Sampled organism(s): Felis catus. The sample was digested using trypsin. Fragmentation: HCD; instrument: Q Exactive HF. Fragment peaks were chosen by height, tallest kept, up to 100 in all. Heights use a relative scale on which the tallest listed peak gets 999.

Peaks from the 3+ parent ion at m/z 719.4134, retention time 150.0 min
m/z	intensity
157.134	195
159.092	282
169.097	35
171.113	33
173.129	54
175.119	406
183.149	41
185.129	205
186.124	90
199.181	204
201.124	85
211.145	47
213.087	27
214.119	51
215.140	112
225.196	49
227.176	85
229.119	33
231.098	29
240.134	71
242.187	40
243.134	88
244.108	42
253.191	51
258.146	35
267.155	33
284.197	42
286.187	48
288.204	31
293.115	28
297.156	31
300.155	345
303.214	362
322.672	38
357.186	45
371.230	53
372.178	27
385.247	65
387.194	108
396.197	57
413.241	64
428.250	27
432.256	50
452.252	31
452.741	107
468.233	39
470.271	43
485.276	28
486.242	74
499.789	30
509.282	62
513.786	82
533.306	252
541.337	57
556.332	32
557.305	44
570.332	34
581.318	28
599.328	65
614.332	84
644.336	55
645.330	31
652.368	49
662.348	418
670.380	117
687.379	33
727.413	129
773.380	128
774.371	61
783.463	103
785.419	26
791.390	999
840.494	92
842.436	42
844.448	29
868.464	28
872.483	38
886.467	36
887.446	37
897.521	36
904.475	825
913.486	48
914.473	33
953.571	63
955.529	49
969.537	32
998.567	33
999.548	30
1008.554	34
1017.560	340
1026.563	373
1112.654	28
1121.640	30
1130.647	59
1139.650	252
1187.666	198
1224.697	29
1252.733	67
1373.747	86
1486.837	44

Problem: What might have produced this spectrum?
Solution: LADLKELWGLLIEETEKR (confidence 0.99)

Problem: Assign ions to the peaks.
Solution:
a2 157.134
Imm-W 159.092
int. GL 171.113
y1 175.119
b2 185.129
int. LL-CO 199.181
int. DL-CO 201.124
int. ET-H2O 213.087
int. EL-CO 215.140
int. LL 227.176
int. DL 229.119
int. ET 231.098
int. KE-H2O 240.134
int. LK 242.187
int. EL 243.134
int. WG 244.108
int. KE 258.146
y4 2+ 267.155
int. GLL 284.197
y2-NH3 286.187
b3 300.155
y2 303.214
y5-H2O 2+ 322.672
int. LKE 371.230
int. IEE 372.178
a4 385.247
y6-H2O 2+ 387.194
y6 2+ 396.197
b4 413.241
int. ADLK 428.250
y3 432.256
y7 2+ 452.741
b8 2+ 485.276
y8 2+ 509.282
b9 2+ 513.786
y4 533.306
b5 541.337
b10 2+ 570.332
y5-H2O 644.336
b6-H2O 652.368
y5 662.348
b6 670.380
y11 2+ 687.379
y6-H2O 773.380
y6-NH3 774.371
b7 783.463
y6 791.390
y14 2+ 872.483
y7-H2O 886.467
y7-NH3 887.446
y7 904.475
b8 969.537
a9 998.567
y8-H2O 999.548
b9-H2O 1008.554
y8 1017.560
b9 1026.563
b10-H2O 1121.640
y9 1130.647
b10 1139.650
y10 1187.666
b11 1252.733
y11 1373.747
y12 1486.837

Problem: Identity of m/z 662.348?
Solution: At m/z 662.348 the ion is y5, which denotes the last 5 residues (ETEKR), charge 1+.